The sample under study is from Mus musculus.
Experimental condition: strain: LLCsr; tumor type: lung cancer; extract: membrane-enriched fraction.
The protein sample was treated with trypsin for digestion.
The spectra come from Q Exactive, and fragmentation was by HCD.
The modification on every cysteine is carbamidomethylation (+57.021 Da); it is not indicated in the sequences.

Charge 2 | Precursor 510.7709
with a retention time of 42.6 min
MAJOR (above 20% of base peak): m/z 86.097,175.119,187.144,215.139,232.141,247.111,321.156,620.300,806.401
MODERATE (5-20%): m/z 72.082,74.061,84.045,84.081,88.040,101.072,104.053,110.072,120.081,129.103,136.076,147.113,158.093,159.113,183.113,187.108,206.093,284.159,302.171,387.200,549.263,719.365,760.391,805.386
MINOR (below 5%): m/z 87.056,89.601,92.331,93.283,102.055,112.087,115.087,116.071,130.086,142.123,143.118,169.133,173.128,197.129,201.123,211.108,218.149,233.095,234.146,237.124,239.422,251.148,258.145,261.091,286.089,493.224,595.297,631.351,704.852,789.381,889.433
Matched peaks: imm V (72.08), a1 (74.06), imm L/I (86.10), imm D (88.04), imm R-NH3 (112.09), y1-NH3 (158.09), internal SV-CO (159.11), internal IS-CO (173.13), y1 (175.12), internal IS-H2O (183.11), internal SV (187.11), a2 (187.14), b2-H2O (197.13), internal IS (201.12), b2 (215.14), y2 (232.14), internal SVA (258.15), b3-H2O (284.16), b3 (302.17), y5 (549.26), y6 (620.30), y7 (719.37), y8-NH3 (789.38), y8 (806.40)
Peptide matches:
1. TISVATTDGR [very high, 99%]
Modified residues: none | Precursor error: +2.5 ppm | Matched intensity: 64% | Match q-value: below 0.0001 | Organism: Mus musculus | Measured neutral mass: 1019.527 Da